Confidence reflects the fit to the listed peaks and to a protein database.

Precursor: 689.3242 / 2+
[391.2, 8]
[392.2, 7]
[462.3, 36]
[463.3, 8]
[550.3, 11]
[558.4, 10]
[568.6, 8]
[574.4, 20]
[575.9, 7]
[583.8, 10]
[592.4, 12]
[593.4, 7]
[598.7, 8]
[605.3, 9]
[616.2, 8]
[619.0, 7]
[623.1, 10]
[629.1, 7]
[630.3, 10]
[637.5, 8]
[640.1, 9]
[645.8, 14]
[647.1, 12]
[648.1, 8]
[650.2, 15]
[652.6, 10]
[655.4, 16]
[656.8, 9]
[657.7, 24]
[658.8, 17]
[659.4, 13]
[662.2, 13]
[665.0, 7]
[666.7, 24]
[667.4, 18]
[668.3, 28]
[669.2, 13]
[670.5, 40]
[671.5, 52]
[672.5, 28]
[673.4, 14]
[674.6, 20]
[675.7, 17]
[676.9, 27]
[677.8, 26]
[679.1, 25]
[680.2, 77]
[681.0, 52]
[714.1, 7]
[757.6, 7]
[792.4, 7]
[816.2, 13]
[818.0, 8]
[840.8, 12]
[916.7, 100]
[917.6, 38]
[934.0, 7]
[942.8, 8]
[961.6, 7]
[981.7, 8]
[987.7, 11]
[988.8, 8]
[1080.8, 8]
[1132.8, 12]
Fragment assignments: y9 916.7 | y10 +A 987.7 | y11++ +Q 558.4 | y12++ +D 616.2 | b3 +FDQ 391.2 | b4 +A 462.3 | b11 1132.8 | prec-H2O++ 680.2 | b4 13C 463.3 | y9 13C 917.6 | y10 13C 988.8
Candidate sequences:
1) FDQAPSSVQGDAR, high
Monoisotopic mass: 1376.6321 Da | Explained intensity: 29% | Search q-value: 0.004

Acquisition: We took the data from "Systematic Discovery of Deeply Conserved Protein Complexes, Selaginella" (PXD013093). Organism of origin: Selaginella moellendorffii. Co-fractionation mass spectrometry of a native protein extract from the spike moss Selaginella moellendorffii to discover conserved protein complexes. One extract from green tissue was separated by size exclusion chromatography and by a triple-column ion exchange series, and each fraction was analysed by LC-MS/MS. Sample details: run type: fraction series; material: green tissue; extract: native protein extract, size exclusion chromatography; fraction: SEC fraction 23. Digestion was done with trypsin. The data come from Orbitrap Fusion Lumos. MS2 resolution: low (0.5 m/z tolerance).